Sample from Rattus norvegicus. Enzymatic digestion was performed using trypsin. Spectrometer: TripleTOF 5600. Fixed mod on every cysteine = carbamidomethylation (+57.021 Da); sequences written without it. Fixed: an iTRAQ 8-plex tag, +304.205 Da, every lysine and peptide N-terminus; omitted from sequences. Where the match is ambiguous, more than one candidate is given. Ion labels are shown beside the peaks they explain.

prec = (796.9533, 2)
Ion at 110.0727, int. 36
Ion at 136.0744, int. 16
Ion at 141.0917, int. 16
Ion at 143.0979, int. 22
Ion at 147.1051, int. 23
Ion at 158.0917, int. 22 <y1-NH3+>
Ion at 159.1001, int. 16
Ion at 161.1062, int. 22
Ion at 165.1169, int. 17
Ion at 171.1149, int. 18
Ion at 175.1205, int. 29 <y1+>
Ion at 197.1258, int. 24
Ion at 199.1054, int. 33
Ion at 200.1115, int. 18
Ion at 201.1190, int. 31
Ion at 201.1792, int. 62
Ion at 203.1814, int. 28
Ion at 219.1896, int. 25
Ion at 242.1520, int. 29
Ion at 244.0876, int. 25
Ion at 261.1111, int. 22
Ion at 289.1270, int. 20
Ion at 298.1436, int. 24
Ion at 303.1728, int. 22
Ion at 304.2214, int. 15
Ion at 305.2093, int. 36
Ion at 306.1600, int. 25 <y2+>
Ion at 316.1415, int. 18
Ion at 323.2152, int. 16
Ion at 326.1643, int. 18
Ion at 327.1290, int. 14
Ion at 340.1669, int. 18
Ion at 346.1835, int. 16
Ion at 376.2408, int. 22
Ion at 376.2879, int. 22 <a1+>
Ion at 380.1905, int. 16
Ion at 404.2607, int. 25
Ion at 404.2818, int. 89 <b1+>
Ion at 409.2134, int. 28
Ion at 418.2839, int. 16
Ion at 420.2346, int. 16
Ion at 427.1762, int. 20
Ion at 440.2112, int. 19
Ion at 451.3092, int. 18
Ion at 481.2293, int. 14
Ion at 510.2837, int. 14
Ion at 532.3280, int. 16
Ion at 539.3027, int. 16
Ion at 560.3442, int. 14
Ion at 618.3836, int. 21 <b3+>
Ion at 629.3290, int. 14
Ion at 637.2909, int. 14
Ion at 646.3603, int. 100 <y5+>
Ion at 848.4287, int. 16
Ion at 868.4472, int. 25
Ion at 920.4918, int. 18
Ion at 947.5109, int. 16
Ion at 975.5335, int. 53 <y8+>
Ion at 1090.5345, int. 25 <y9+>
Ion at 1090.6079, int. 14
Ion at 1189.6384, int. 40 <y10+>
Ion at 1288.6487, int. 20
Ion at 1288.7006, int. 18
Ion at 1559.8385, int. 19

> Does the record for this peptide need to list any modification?
Negative.

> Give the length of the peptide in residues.
11 residues long.

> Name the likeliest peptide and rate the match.
VVDTIDQLVMR, 99%

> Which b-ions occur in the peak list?
b1 and b3.

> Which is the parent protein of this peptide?
Splicing factor, arginine/serine-rich 14 (Predicted) (Sugp2, A6KA71), residues 569 to 579.

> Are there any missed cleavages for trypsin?
No site was missed.